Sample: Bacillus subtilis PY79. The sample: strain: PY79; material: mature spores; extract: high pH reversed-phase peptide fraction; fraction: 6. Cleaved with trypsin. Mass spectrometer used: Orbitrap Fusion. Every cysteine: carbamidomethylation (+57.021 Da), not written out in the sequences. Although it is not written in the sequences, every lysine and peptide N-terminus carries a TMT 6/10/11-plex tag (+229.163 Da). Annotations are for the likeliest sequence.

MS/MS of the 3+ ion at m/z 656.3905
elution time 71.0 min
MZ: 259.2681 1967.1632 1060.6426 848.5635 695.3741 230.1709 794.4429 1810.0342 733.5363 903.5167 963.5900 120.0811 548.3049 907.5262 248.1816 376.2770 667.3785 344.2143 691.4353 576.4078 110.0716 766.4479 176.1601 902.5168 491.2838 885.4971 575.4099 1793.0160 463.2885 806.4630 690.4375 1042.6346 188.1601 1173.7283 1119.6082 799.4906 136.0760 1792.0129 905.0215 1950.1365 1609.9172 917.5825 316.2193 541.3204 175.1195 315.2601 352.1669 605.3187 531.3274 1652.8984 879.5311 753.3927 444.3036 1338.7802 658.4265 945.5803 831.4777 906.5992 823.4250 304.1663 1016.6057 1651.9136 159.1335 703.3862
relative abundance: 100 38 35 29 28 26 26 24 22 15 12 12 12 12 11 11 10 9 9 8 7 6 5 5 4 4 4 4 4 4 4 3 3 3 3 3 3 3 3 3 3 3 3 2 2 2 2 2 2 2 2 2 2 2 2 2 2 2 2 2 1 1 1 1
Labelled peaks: y1 +K at 376.2770, y2 +K at 733.5363, y3 +D at 848.5635, y4 +D at 963.5900, y5 +P at 1060.6426, y6 +I at 1173.7283, b1 +N at 344.2143, b2 +F at 491.2838, b3 +G at 548.3049, b4 +F at 695.3741, b5 +V at 794.4429, b6 +I at 907.5262, b8 +PD at 1119.6082, y4-H2O at 945.5803, y5-H2O at 1042.6346, a1 at 316.2193, a2 at 463.2885, a4 at 667.3785, a5 at 766.4479, a6 at 879.5311, parent at 1967.1632, int GFV at 304.1663, int FGF at 352.1669, immonium F at 120.0811, whole tag at 230.1709
Candidate: NFGFVIPDDKK
How sure: almost certain, 99%
Elemental formula: C84[13C]12H150N17[15N]3O23
Precursor error: +0.0 ppm
Backbone bonds with an ion: 10 of 10
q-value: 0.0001
Protein: Ribonuclease R (rnr, O32231)
Location: 149-159
Taxon: Bacillus subtilis
Residues the ladder does not order: none